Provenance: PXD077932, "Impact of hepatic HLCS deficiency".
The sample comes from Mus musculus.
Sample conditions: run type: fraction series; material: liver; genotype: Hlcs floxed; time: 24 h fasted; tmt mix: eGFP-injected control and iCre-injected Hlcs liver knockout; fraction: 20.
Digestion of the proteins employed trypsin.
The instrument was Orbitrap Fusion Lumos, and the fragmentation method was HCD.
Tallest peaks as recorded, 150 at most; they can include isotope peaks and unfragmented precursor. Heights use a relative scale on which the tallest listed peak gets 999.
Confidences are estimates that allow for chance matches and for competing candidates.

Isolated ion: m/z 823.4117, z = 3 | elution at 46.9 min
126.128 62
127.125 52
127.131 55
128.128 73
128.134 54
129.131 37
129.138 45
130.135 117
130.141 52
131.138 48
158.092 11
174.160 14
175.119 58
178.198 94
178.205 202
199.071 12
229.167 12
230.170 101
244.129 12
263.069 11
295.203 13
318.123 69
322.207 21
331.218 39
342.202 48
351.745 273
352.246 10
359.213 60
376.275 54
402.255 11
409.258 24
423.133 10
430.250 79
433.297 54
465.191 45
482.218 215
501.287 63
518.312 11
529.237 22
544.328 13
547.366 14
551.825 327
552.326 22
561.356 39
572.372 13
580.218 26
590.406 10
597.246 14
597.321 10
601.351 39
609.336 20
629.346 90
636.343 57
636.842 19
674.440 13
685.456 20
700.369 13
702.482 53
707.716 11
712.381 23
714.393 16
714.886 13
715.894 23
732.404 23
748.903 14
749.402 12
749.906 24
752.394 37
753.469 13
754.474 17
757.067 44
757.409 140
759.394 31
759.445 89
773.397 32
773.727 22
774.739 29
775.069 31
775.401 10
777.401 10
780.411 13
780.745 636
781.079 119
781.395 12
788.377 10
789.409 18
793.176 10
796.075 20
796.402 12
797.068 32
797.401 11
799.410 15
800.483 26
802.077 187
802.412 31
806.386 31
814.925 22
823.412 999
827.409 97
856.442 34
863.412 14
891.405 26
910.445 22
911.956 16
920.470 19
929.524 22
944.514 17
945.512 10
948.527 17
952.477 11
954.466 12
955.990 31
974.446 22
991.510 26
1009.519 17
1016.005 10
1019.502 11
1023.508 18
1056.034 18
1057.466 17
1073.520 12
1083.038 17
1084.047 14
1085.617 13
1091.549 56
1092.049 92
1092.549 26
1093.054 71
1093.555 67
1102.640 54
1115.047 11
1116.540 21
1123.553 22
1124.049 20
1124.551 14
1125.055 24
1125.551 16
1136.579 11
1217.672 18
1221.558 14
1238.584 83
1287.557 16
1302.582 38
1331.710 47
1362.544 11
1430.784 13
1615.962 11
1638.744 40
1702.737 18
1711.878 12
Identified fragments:
  376.275 y1 +K[TMT6plex]
  433.297 y2 +G
  295.203 y3++ +R
  702.482 y4 +L
  351.745 y4++
  409.258 y5++ +D
  1102.640 y8 +GVE
  551.825 y8++
  1217.672 y9 +D
  609.336 y9++
  1331.710 y10 +N
  1430.784 y11 +V
  715.894 y11++
  789.409 y12++ +M[Oxidation]
  359.213 b1 +[TMT6plex]-E
  430.250 b2 +A
  501.287 b3 +A
  629.346 b4 +Q
  891.405 b6 +M[Oxidation]D
  572.372 y3-NH3
  685.456 y4-NH3
  800.483 y5-NH3
  929.524 y6-NH3
  1085.617 y8-NH3
  757.409 y12-CH4SO++
  780.411 y12-H2O++
  712.381 b5-CH4SO
  827.409 b6-CH4SO
  974.446 b7-CH4SO
  1073.520 b8-CH4SO
  1302.582 b10-CH4SO
  1702.737 b14-CH4SO
  331.218 a1
  402.255 a2
  601.351 a4
  863.412 a6
  802.077 parent-CH4SO+++
  823.412 parent+++
  230.170 cleaved tag
  126.128 reporter ion
  127.125 reporter ion
  127.131 reporter ion
  128.128 reporter ion
  128.134 reporter ion
  129.131 reporter ion
  129.138 reporter ion
  130.135 reporter ion
  130.141 reporter ion
  131.138 reporter ion
  352.246 y4++ 13C
  552.326 y8++ 13C
  802.412 parent-CH4SO+++ 13C
Interpretation: [TMT6plex]-EAAQM[Oxidation]DM[Oxidation]VNDGVEDLRGK[TMT6plex]
ID confidence: firm, 99%
Monoisotopic mass: 2467.2089 Da
Precursor error: +1.8 ppm
Matched intensity: 52%
Cleavages seen: 14 of 17
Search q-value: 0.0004
Residues whose order the peaks leave open: M5-D6, G11-E13